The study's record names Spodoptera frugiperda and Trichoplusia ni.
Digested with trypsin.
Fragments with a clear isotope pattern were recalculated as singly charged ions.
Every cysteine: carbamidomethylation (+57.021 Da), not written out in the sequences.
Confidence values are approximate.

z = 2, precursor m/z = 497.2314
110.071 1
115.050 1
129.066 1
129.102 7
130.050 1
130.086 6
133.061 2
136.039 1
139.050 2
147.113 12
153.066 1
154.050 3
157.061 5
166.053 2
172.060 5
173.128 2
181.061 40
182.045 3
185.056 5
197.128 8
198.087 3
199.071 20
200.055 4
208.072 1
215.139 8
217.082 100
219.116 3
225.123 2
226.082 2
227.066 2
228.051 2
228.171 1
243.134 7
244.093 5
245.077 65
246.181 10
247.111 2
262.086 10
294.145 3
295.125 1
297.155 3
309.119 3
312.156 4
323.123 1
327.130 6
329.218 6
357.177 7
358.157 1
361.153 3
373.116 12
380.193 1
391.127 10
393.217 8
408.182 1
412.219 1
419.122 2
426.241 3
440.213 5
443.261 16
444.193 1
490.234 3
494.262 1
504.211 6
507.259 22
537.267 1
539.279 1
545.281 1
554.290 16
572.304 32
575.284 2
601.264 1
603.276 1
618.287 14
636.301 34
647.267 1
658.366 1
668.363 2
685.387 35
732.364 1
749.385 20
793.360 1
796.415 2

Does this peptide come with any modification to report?
Yes, this peptide carries oxidation on M6.

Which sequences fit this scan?
DEIENM(+15.99)VK (very strong, 99%)

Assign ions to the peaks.
m/z 129.102: y1-H2O
m/z 130.086: y1-NH3
m/z 147.113: y1
m/z 215.139: internal EI-CO
m/z 217.082: a2
m/z 219.116: internal M(+15.99)V-CO
m/z 225.123: internal EI-H2O
m/z 226.082: internal EN-H2O
m/z 227.066: b2-H2O
m/z 228.171: y2-H2O
m/z 243.134: internal EI
m/z 244.093: internal EN
m/z 245.077: b2
m/z 246.181: y2
m/z 247.111: internal M(+15.99)V
m/z 262.086: internal NM(+15.99)
m/z 329.218: y3-CH4SO
m/z 357.177: internal IEN
m/z 358.157: b3
m/z 361.153: internal NM(+15.99)V
m/z 373.116: internal ENM(+15.99)-H2O
m/z 391.127: internal ENM(+15.99)
m/z 393.217: y3
m/z 443.261: y4-CH4SO
m/z 490.234: y4-NH3
m/z 504.211: internal IENM(+15.99)
m/z 507.259: y4
m/z 572.304: y5-CH4SO
m/z 618.287: y5-H2O
m/z 636.301: y5
m/z 685.387: y6-CH4SO
m/z 732.364: y6-NH3
m/z 749.385: y6

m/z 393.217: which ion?
m/z 393.217 is assigned as y3, that is, the last 3 residues (MVK), charge 1+.